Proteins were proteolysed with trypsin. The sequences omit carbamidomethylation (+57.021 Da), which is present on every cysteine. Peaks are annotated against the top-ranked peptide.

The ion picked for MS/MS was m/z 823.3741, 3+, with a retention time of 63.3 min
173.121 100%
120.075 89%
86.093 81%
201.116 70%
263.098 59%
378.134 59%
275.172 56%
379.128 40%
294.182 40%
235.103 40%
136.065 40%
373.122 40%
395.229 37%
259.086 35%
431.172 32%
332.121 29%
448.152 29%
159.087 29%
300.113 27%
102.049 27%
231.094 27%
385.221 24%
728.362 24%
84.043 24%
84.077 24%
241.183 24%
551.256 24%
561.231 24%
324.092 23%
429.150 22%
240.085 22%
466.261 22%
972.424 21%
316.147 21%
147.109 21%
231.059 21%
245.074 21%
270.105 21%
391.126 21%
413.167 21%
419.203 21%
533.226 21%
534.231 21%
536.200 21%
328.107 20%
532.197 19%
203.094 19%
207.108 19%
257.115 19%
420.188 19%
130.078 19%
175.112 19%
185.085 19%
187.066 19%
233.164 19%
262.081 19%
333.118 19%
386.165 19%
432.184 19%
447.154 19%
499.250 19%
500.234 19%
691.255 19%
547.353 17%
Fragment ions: y1 +K (147.109) | y2 +F (294.182) | y3 +T (395.229) | y4 +A (466.261) | y6 +FD (728.362) | y8 +ED (972.424) | b2 +QQ (257.115) | b3 +Y (420.188) | b5-H2O (691.255) | Imm-E-H2O (84.043)
Suggested sequence: QQYCETLEELTTEDFDATFK - 90%
Modifications: only the fixed ones | Molecular formula: C107H158N24O41S | Calculated mass: 2467.0737 Da | Precursor error: +10.8 ppm | Share of listed intensity explained: 13% | Residues the ladder does not order: C4-T12, E13-D14, F15-D16